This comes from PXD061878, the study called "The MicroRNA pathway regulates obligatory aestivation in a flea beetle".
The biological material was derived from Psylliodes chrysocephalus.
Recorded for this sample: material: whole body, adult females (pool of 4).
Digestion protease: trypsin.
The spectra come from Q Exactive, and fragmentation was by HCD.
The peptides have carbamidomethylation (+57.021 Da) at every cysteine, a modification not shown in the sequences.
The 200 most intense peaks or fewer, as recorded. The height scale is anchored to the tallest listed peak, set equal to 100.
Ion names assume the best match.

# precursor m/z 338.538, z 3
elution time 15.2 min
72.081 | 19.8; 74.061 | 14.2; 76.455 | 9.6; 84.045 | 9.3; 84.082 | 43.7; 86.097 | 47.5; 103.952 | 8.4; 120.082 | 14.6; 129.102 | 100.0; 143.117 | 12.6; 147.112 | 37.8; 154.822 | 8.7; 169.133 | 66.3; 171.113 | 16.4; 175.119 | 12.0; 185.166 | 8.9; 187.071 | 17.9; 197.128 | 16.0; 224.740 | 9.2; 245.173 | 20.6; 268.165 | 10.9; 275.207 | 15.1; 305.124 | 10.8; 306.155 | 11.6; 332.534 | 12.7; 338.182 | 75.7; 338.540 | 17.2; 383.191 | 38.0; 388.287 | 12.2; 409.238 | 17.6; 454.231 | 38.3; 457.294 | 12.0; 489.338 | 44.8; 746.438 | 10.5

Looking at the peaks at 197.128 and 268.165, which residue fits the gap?
The difference is 71.037, which corresponds to alanine (A), residue mass 71.037.

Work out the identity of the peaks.
y1 +K 147.112
y1++ 74.061
y2 +K 275.207
y3 +L 388.287
y4 +T 489.338
y4++ 245.173
y7 +DAA 746.438
y8++ +A 409.238
b2 +PV 197.128
b3 +A 268.165
b4 +D 383.191
b5 +A 454.231
y1-H2O 129.102
a2 169.133
parent-H2O+++ 332.534
int(VA-CO) 143.117
int(VA) 171.113
int(AD) 187.071
Imm-V 72.081
Imm-K-NH3 84.082
Imm-L/I 86.097

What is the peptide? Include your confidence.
{"PVADAATLKK": "firm, 99%"}

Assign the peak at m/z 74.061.
At m/z 74.061 the ion is y1++, which denotes the last residue (K), charge 2+.